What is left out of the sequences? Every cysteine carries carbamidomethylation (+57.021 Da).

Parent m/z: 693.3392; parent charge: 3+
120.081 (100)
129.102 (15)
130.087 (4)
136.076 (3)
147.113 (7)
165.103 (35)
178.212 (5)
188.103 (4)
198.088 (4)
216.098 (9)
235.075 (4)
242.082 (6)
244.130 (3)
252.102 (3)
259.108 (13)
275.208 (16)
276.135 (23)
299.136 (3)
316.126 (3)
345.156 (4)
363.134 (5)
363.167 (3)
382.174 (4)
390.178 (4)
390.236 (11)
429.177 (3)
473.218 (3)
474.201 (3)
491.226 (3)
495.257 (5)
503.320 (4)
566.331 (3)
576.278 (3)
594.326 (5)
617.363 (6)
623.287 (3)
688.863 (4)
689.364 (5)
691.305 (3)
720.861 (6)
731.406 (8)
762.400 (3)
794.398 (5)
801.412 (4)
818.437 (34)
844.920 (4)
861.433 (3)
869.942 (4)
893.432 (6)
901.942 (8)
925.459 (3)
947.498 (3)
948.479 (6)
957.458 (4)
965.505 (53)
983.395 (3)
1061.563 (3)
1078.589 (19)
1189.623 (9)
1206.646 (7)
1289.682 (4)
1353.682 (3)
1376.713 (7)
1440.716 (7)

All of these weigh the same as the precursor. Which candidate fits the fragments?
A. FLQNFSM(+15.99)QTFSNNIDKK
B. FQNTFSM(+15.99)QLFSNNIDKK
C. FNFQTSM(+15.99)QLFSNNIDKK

Candidate B.

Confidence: 0.99
Annotated peaks:
120.081 imm F
129.102 y_1-H2O
130.087 y_1-NH3
147.113 y_1
188.103 internal-NT-CO
198.088 internal-NT-H2O
216.098 internal-NT
235.075 internal-SM(+15.99)
244.130 internal-DK
259.108 b_2-NH3
275.208 y_2
276.135 b_2
316.126 internal-SNN
345.156 internal-NTF-H2O
363.134 internal-SM(+15.99)Q
363.167 internal-NTF
390.178 b_3
390.236 y_3
473.218 b_4-H2O
474.201 b_4-NH3
491.226 b_4
503.320 y_4
617.363 y_5
688.863 y_12-CH4SO²⁺
689.364 y_12-CH4SO²⁺+i
720.861 y_12²⁺
731.406 y_6
762.400 y_13-CH4SO²⁺
794.398 y_13²⁺
801.412 y_7-NH3
818.437 y_7
844.920 y_14²⁺
869.942 y_15-CH4SO²⁺
893.432 y_15-NH3²⁺
901.942 y_15²⁺
947.498 y_8-H2O
948.479 y_8-NH3
965.505 y_8
983.395 b_8-NH3
1061.563 y_9-NH3
1078.589 y_9
1189.623 y_10-NH3
1206.646 y_10
1289.682 y_11-CH4SO
1353.682 y_11
1376.713 y_12-CH4SO
1440.716 y_12